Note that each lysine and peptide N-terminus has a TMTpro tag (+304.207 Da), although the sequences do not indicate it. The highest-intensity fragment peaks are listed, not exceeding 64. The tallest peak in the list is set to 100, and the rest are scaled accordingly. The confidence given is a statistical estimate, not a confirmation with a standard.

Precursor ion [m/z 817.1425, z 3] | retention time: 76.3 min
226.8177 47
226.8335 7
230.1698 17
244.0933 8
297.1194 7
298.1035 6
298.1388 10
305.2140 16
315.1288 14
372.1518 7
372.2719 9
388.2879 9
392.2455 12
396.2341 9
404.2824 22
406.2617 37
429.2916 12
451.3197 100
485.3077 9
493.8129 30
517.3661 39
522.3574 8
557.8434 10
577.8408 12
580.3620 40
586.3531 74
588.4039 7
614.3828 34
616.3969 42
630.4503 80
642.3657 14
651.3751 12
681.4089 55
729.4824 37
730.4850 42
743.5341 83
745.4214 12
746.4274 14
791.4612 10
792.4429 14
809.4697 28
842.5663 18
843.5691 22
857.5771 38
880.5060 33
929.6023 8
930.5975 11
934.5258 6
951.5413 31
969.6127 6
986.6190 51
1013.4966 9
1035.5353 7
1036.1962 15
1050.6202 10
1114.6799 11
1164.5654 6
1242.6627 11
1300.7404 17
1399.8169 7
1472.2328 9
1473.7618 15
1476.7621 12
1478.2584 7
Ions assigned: 244.0933 [int. NE], 297.1194 [int. EQG-H2O], 305.2140 [cleaved tag], 315.1288 [int. EQG], 372.1518 [int. NEQ], 396.2341 [y4-H2O++], 404.2824 [b1], 451.3197 [y1], 517.3661 [b2], 580.3620 [y2], 630.4503 [b3], 681.4089 [y3], 743.5341 [b4], 791.4612 [y4-H2O], 792.4429 [y4-NH3], 809.4697 [y4], 857.5771 [b5], 880.5060 [y5], 951.5413 [y6], 986.6190 [b6], 1050.6202 [y7], 1114.6799 [b7], 1300.7404 [b9], 1399.8169 [b10]
Shortlist:
1. VILLNEQGEVVAAQTEK - 0.99
PTMs: only the fixed ones
Chemical formula: C96[13C]14H187N23[15N]4O34
Precursor mass error: -1.1 ppm
Cleavages seen: 15 of 16
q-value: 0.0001
Measured neutral mass: 2448.406 Da
Residues whose order the peaks leave open: G8-E9
Apparently also in the isolation window: TPLIISGPAEDSSEMYK (3+), giving 614.3828 [y2], 616.3969 [b3], 729.4824 [b4], 745.4214 [y3], 842.5663 [b5], 929.6023 [b6]

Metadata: Enzyme: trypsin. What were the spectra measured on? Orbitrap Fusion Lumos.